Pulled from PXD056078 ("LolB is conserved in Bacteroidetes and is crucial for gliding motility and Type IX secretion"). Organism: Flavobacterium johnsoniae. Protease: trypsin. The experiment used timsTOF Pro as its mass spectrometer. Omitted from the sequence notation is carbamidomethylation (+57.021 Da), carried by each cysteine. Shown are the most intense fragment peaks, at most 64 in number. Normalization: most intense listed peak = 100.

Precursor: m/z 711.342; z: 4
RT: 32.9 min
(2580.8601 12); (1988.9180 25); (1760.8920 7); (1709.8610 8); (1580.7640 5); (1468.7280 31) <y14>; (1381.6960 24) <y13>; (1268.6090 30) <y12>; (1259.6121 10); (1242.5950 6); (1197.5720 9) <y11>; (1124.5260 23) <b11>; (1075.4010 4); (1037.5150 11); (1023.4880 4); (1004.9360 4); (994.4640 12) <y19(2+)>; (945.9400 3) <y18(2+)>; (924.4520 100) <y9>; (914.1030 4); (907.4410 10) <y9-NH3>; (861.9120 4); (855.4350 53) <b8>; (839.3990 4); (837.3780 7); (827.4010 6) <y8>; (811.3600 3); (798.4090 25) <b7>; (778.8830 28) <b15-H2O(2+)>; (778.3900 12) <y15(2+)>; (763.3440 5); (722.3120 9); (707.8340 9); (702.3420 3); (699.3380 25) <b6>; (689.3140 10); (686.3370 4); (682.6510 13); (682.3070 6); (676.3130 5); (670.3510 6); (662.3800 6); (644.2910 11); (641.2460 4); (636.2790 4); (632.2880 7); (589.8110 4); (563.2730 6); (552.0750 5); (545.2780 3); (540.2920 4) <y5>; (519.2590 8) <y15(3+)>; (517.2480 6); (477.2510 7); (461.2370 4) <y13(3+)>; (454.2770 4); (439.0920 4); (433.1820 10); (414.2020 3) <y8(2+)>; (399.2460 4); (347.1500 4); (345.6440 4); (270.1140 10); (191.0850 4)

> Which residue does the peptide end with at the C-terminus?
K (lysine).

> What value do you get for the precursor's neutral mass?
Neutral mass: 2841.339 Da; formula: (m/z − 1.00728) × 4.

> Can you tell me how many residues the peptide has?
It has 27 residues.

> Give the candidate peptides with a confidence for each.
NAIREDVGPGDYSSLACIPDTAHGQAK
Probability: 99%

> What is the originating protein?
Probable nicotinate-nucleotide pyrophosphorylase [carboxylating] (BKM63_14825, A0A1J7CJP1), residues 17 to 43 (other genes whose proteins hold it: 1).

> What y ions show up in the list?
y5, y8, y9, y11, y12, y13, y14, y15, y18 and y19.

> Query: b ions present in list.
b6, b7, b8 and b11.